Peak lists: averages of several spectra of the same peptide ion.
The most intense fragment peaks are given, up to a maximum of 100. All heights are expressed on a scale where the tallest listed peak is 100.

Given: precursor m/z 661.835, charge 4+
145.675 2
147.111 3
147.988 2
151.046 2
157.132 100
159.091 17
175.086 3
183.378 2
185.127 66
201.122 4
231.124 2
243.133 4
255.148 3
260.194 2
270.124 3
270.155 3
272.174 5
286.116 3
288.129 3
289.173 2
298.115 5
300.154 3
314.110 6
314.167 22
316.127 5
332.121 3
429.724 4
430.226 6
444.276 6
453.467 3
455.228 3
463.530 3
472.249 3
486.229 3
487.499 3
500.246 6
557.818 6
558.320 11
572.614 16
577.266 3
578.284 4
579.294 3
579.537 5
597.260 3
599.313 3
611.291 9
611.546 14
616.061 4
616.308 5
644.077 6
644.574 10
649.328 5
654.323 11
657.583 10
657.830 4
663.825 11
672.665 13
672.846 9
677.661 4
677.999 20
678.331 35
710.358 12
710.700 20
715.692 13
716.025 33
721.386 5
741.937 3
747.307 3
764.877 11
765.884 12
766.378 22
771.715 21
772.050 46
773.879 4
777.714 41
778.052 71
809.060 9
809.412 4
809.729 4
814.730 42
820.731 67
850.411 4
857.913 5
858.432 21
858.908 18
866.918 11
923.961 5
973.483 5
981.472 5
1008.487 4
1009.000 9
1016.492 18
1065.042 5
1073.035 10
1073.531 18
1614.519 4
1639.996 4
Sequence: ALEWLADIWW[+15.9949]DDKKHYNPSLK [uncertain] or ALEWLADIW[+15.9949]WDDKKHYNPSLK [uncertain]
Interpreted peaks under the best match: y1 147.11 | a2 157.13 | imm(W) 159.09 | b2 185.13 | int. SL 201.12 | int. LE 243.13 | y2 260.19 | int. EW-CO 288.13 | int. EW-H2O 298.12 | int. LAD 300.15 | b3 314.17 | int. EW 316.13 | y7^2 429.72 | y4 444.28 | a4 472.25 | int. WLAD 486.23 | b4 500.25 | y9^2 557.82 | y5 558.32 | y13^3 578.28 | y20^4 644.08 | y15^3 654.32 | y11^2 672.85 | y16^3 678.00 | y16^3 13C 678.33 | y17^3 715.69 | y17^3 13C 716.03 | y6 721.39 | y12-H2O^2 764.88 | y12^2 773.88 | y18^3 777.71 | y18^3 13C 778.05 | y19^3 820.73 | y13-H2O^2 857.91 | y7 858.43 | y13^2 866.92 | y16^2 1016.49 | y17^2 1073.04 | y17^2 13C 1073.53

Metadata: Method used for fragmentation: HCD.